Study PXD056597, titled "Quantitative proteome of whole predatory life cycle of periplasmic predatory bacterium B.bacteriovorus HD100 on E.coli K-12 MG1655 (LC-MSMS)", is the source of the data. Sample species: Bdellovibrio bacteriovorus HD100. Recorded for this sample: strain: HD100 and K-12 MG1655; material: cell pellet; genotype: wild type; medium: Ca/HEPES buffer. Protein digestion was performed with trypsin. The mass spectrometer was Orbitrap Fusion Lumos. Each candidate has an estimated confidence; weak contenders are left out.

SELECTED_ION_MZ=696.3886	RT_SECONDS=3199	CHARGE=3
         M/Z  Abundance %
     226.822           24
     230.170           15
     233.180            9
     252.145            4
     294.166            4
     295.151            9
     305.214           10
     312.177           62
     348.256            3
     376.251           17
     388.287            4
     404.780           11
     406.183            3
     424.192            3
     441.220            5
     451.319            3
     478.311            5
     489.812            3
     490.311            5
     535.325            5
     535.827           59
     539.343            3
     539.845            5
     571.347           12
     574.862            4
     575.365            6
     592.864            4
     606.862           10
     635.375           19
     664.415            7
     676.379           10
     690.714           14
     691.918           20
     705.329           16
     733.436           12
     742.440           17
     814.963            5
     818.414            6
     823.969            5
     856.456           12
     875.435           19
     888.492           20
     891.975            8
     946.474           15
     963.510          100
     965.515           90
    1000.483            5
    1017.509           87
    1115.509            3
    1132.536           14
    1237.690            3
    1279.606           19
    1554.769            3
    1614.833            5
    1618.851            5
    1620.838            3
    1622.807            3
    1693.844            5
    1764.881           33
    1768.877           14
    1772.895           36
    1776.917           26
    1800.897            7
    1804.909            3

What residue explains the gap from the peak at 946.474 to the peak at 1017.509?
Gap 71.035: alanine (A), residue mass 71.037.

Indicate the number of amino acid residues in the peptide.
13 residues.

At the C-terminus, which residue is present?
The residue is arginine (R).

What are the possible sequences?
[+304.2071]-AK[+304.2071]FDAAGITYEHR
Confidence: 99%

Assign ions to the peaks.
{"y2-H2O": 294.166, "y2-NH3": 295.151, "whole tag": 305.214, "y2": 312.177, "a1": 348.256, "b1": 376.251, "b2++": 404.780, "y3-NH3": 424.192, "y3": 441.220, "b3++": 478.311, "b4++": 535.827, "b5++": 571.347, "b6++": 606.862, "b7++": 635.375, "prec-NH3+++": 690.714, "b8++": 691.918, "y5": 705.329, "b9-H2O++": 733.436, "b9++": 742.440, "b10-H2O++": 814.963, "y6": 818.414, "b10++": 823.969, "y12++": 856.456, "y7": 875.435, "b11++": 888.492, "y8": 946.474, "y9-NH3": 1000.483, "y9": 1017.509, "y10-NH3": 1115.509, "y10": 1132.536, "y11": 1279.606}

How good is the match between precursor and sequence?
The theoretical m/z is 696.3892, which gives an error of -0.8 ppm.

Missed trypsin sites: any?
Count: 1. Location: after K2.